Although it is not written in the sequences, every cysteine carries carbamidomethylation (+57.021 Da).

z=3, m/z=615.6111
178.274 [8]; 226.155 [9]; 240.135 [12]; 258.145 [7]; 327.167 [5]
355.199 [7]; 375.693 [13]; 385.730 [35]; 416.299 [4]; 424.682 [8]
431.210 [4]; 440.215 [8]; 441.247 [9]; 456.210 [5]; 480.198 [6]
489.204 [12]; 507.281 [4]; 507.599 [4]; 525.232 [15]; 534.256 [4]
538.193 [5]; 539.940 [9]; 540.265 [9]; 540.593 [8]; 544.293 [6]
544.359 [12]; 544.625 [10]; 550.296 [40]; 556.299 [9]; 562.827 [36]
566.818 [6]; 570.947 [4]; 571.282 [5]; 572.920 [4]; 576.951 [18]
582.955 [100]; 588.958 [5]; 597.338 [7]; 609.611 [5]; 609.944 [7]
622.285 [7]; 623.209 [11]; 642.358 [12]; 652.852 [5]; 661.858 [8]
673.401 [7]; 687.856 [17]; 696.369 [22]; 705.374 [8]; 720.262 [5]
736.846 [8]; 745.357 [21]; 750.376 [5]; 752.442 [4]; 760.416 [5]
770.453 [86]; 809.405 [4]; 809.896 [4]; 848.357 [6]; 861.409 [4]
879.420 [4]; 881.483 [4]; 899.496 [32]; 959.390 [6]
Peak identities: y3 = 416.30; y4 = 544.36; y5 = 673.40; y6 = 770.45; y6++ = 385.73; y7 = 899.50; y9++ = 562.83; b2 = 258.15; b8++ = 538.19; y6-H2O = 752.44; y7-H2O = 881.48; y7-H2O++ = 441.25; y10-H3PO4++ = 597.34; y11-H3PO4++ = 661.86; y12-H3PO4++ = 745.36; y13-H3PO4++ = 809.41; b2-H2O = 240.14; b3-H3PO4 = 327.17; b4-H3PO4 = 456.21; b5-H3PO4 = 623.21; b6-H3PO4 = 720.26; b7-H3PO4 = 848.36; b7-H3PO4++ = 424.68; b8-H3PO4++ = 489.20; precursor-H3PO4+++ = 582.96; precursor-H2O+++ = 609.61; internal PK = 226.16; internal PKE = 355.20; precursor-H2O+++ 13C = 609.94; y13-H3PO4++ 13C = 809.90
Candidates: {"(ac)-SKS(ph)ES(ph)PKEPEQLRK": "90%", "(ac)-S(ph)KSES(ph)PKEPEQLRK": "5%"}
The peaks do not settle the modification site.
Calculated monoisotopic mass: 1843.8118 Da | Intensity explained: 61% | Measured neutral mass: 1843.811 Da

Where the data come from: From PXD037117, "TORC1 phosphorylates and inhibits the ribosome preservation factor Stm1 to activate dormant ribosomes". The study's record names Saccharomyces cerevisiae and Homo sapiens. Sample conditions: extract: phosphopeptides (Fe(III)-IMAC enrichment). Recorded on Orbitrap Fusion Lumos.